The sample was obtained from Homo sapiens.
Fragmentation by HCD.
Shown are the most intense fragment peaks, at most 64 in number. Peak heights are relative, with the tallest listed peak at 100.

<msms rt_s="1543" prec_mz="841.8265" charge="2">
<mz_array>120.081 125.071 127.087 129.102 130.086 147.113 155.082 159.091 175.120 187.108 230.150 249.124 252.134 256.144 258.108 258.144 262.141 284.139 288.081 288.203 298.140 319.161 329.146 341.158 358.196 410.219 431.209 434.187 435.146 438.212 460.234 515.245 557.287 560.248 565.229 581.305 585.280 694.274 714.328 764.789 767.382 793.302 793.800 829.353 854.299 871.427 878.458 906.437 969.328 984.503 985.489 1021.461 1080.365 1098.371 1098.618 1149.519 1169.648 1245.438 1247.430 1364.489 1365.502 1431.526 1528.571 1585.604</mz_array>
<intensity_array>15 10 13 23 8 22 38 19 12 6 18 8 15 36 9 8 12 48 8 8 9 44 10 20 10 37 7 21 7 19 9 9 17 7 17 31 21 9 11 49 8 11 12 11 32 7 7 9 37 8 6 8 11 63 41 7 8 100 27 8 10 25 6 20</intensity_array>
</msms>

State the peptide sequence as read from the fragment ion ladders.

The precursor ion at m/z 841.8265 carries charge 2+, so its neutral mass is 1681.638 Da.

y series, C-terminal residue first, counted from water plus a proton (19.018):
y1 147.113: +128.095 = K
y2 262.141: +115.028 = D
y3 319.161: +57.020 = G
y4 434.187: +115.026 = D
y5 565.229: +131.042 = M
y6 694.274: +129.045 = E
y7 854.299: +160.025 = C(+57.02)
y8 969.328: +115.029 = D
y9 1098.371: +129.043 = E
y10 1245.438: +147.067 = F
y11 1431.526: +186.088 = W
y12 1528.571: +97.045 = P
y13 1585.604: +57.033 = G
Beyond the last y ion, up to the whole peptide (MH+): 97.04 = P

Reading from the N-terminal end, the b series starts at a proton (1.007):
b2 155.082: +154.075 = perhaps G + P (order unknown)
b3 252.134: +97.052 = P
b4 438.212: +186.078 = W
b5 585.280: +147.068 = F
b6 714.328: +129.048 = E
b7 829.353: +115.025 = D
b? 1364.489: +535.136 = a gap that this step does not resolve
Whole peptide (MH+, less water) minus the last b ion: 300.15 = a gap that this step does not resolve

Matched peptide: PGPWFEDC(+57.02)EMDGDK. Calculated mass: 1681.639 Da.

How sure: very high
Assignments:
* 120.081 = imm(F)
* 127.087 = a2
* 129.102 = y1-H2O
* 130.086 = y1-NH3
* 147.113 = y1
* 155.082 = b2
* 159.091 = imm(W)
* 252.134 = b3
* 256.144 = internal-PW-CO
* 262.141 = y2
* 284.139 = internal-PW
* 288.081 = internal-DGD
* 319.161 = y3
* 341.158 = internal-GPW
* 410.219 = a4
* 431.209 = internal-PWF
* 434.187 = y4
* 438.212 = b4
* 557.287 = a5
* 560.248 = internal-PWFE
* 565.229 = y5
* 585.280 = b5
* 694.274 = y6
* 714.328 = b6
* 764.789 = y12²⁺
* 793.302 = y13²⁺
* 793.800 = y13²⁺ isotope
* 829.353 = b7
* 854.299 = y7
* 969.328 = y8
* 1080.365 = y9-H2O
* 1098.371 = y9
* 1245.438 = y10
* 1364.489 = b11
* 1365.502 = b11 isotope
* 1431.526 = y11
* 1528.571 = y12
* 1585.604 = y13